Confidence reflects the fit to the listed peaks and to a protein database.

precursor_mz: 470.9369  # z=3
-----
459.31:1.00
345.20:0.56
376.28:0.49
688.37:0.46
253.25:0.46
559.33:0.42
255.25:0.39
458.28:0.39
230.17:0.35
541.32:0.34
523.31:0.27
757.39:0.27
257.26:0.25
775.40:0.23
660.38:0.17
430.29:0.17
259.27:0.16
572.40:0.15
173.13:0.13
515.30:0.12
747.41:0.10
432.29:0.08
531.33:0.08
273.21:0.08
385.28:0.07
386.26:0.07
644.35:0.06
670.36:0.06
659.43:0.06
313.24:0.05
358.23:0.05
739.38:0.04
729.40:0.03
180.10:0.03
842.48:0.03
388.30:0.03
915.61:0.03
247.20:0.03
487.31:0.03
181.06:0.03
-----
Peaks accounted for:
376.28  y1+
523.31  y2+
345.20  b1+
458.28  b2+
559.33  b3+
688.37  b4+
775.40  b5+
459.31  y2-CH4SO+
572.40  y3-CH4SO+
659.43  y4-CH4SO+
541.32  b3-H2O+
670.36  b4-H2O+
757.39  b5-H2O+
430.29  a2+
531.33  a3+
660.38  a4+
747.41  a5+
230.17  intact tag
Assignment: (tmt)-DLTESLM(ox)K(tmt)
Assignment confidence: confident
Elemental formula: C55[13C]8H109N11[15N]2O20S; Precursor error: +3.3 ppm; Explained intensity: 71%; Bonds covered: 7 of 7; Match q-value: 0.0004; Neutral mass: 1409.789 Da; Order not shown by the fragments: none

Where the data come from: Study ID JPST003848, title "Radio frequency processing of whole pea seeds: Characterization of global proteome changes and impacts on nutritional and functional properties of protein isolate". Sample organism: Lathyrus oleraceus subsp. oleraceus. Recorded for this sample: material: seed protein isolate. Digestion was done with trypsin. Instrument | Q Exactive.